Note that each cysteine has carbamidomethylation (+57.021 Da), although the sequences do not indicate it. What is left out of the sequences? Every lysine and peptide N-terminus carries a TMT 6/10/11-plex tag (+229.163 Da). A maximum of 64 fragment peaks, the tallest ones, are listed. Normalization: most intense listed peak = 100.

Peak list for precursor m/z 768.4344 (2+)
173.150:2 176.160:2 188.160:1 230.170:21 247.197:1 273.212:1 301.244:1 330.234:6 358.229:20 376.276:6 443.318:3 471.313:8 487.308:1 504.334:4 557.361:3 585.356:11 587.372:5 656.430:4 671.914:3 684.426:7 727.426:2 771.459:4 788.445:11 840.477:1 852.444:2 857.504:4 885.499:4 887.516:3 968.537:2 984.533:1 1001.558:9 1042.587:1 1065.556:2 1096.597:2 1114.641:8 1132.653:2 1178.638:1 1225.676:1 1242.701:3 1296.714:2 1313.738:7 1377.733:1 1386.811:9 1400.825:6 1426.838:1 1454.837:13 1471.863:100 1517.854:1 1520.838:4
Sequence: QINVSNM[Oxidation]QK, 0.99
PTMs: oxidation on M7 | Precursor mass error: -0.0 ppm | Cleavages seen: 8 of 8 | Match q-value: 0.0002
Labelled peaks:
intact tag	230.170
a(1)	330.234
b(1)	358.229
y(1)	376.276
a(2)	443.318
b(2)	471.313
y(2)-NH3	487.308
y(2)	504.334
a(3)	557.361
b(3)	585.356
y(3)-CH4SO	587.372
a(4)	656.430
b(4)	684.426
b(5)	771.459
y(5)-CH4SO	788.445
y(5)	852.444
a(6)	857.504
b(6)	885.499
y(6)-CH4SO	887.516
b(7)-CH4SO	968.537
y(7)-CH4SO	1001.558
y(7)	1065.556
b(8)-CH4SO	1096.597
y(8)-CH4SO	1114.641
y(8)	1178.638

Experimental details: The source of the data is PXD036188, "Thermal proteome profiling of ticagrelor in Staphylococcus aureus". Species: Staphylococcus aureus. Conditions of this sample: tmt mix: ticagrelor doses and temperatures (2D thermal proteome profiling). The proteins had been digested by trypsin. Acquisition instrument: Q Exactive.